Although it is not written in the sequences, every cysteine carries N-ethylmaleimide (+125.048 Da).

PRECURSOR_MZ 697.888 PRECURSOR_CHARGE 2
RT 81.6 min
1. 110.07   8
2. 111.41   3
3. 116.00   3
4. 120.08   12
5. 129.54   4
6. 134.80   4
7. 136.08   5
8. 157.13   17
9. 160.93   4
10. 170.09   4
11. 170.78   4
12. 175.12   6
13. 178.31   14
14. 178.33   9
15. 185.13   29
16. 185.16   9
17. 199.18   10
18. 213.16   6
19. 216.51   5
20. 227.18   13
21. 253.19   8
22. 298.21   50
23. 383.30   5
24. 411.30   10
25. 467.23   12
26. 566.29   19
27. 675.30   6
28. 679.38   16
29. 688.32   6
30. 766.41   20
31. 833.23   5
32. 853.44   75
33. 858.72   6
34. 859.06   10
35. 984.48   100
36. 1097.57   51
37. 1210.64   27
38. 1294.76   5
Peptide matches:
#1 ALLLMSSIVYER, probability 0.99
PTMs: none
Molecular formula: C63H107N15O18S
Calculated mass: 1393.7639 Da
Explained intensity: 80%
Cleavages seen: 9 of 11
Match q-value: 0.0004
Measured neutral mass: 1393.761 Da
Stretches of unproven order: A1-L2, Y10-E11
Peak labels: {"175.12": "y1", "467.23": "y3", "566.29": "y4", "679.38": "y5", "766.41": "y6", "853.44": "y7", "984.48": "y8", "1097.57": "y9", "1210.64": "y10", "185.13": "b2", "298.21": "b3", "411.30": "b4", "157.13": "a2", "383.30": "a4", "185.16": "IV-CO internal", "199.18": "LL-CO internal", "213.16": "IV internal", "227.18": "LL internal", "136.08": "imm Y"}

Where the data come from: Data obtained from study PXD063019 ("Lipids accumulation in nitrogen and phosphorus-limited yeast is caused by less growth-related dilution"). Species in the dataset: Yarrowia lipolytica and Rhodotorula toruloides. Conditions of this sample: strain: IFO0880; material: cells; method: label-free data-dependent acquisition, Orbitrap Fusion Lumos. The digest was prepared with trypsin. Which fragmentation method? HCD.